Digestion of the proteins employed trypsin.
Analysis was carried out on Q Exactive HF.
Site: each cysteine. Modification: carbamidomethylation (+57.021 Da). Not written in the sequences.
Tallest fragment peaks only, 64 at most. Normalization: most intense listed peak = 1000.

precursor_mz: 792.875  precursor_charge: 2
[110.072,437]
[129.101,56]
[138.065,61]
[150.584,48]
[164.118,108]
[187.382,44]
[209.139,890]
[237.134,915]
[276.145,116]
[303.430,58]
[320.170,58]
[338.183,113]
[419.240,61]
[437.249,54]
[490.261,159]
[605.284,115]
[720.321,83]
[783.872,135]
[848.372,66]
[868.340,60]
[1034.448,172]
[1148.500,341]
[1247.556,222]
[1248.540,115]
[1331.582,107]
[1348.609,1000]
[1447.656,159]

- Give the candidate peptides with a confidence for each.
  {"HVTVNWQDDEVSR": "99%"}

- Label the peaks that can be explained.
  {"110.07": "imm(H)", "209.14": "a2", "237.13": "b2", "320.17": "b3-H2O", "338.18": "b3", "419.24": "b4-H2O", "437.25": "b4", "490.26": "y4", "605.28": "y5", "720.32": "y6", "783.87": "precursor-H2O^2", "848.37": "y7", "1034.45": "y8", "1148.50": "y9", "1247.56": "y10", "1331.58": "y11-NH3", "1348.61": "y11", "1447.66": "y12"}

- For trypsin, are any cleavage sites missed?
  None.